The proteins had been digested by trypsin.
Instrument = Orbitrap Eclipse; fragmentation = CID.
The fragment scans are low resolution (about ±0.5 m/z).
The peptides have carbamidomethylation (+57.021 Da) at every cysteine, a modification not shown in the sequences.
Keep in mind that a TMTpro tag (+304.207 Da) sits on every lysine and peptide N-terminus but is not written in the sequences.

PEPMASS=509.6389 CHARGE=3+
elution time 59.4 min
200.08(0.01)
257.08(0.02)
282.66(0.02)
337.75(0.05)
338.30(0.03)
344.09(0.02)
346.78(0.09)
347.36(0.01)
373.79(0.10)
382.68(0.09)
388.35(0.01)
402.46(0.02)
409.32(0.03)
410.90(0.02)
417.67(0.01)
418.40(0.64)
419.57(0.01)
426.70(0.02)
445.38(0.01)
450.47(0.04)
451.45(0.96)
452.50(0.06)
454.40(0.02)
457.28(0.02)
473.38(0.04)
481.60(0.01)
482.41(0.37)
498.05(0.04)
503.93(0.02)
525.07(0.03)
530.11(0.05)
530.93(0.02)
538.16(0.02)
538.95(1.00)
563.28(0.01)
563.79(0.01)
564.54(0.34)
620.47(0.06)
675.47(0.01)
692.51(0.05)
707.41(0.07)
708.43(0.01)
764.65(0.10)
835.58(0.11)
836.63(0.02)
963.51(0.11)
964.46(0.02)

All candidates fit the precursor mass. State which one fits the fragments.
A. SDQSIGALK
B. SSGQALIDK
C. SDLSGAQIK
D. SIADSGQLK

C, that is, SDLSGAQIK.

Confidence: confident, 99%
Fragment ions: 346.78 is y3 2+; 373.79 is b5-H2O 2+ or y4-NH3 2+; 382.68 is y4 2+ or b5 2+; 409.32 is b6-H2O 2+; 410.90 is y5 2+; 418.40 is b6 2+; 451.45 is y1; 452.50 is y1 13C; 473.38 is b7-H2O 2+; 482.41 is b7 2+; 530.11 is b8-H2O 2+; 538.95 is b8 2+; 564.54 is y2; 620.47 is b3; 692.51 is y3; 707.41 is b4; 708.43 is b4 13C; 764.65 is b5; 835.58 is b6; 836.63 is b6 13C; 963.51 is b7; 964.46 is b7 13C